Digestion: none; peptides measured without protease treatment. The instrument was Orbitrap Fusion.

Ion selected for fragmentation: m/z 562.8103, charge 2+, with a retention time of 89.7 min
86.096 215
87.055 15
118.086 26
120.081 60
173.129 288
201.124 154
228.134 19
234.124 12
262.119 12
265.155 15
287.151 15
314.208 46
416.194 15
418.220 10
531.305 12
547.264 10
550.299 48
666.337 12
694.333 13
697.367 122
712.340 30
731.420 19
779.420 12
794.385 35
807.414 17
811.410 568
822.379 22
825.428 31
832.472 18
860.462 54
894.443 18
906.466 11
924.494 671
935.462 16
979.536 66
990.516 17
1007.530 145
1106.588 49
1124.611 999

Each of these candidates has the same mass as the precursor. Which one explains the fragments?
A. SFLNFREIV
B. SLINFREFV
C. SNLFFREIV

B
Counting the matched b and y ions gives 3 for A, 11 for B and 3 for C.

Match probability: 99%
Matched peaks: {"imm(L/I)": 86.096, "imm(N)": 87.055, "y1": 118.086, "imm(F)": 120.081, "a2": 173.129, "b2": 201.124, "IN internal": 228.134, "NF-CO internal": 234.124, "NF internal": 262.119, "y2": 265.155, "b3": 314.208, "NFR internal": 418.220, "INFR internal": 531.305, "NFRE internal": 547.264, "y4": 550.299, "y5": 697.367, "b6": 731.420, "y6-NH3": 794.385, "y6": 811.410, "a7": 832.472, "b7": 860.462, "y7": 924.494, "a8": 979.536, "b8": 1007.530, "prec": 1124.611}